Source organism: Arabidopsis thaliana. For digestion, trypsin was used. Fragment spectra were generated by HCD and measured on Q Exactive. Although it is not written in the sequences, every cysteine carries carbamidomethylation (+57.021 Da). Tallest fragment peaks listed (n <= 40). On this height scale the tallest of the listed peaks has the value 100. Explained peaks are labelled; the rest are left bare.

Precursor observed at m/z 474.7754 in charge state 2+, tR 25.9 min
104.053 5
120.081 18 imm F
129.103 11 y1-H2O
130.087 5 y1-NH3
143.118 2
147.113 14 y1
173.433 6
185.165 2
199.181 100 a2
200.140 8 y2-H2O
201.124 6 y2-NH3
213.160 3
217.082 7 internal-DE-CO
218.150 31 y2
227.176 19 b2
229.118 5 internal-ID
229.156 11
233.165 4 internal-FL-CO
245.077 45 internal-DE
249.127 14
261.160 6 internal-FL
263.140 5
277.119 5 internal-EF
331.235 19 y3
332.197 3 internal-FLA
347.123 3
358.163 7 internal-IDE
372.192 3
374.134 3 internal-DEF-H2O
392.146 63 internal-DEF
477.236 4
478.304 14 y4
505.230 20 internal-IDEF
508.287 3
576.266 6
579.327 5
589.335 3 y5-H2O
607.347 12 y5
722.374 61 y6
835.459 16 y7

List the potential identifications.
LIDEFLAK
Estimated confidence: 99%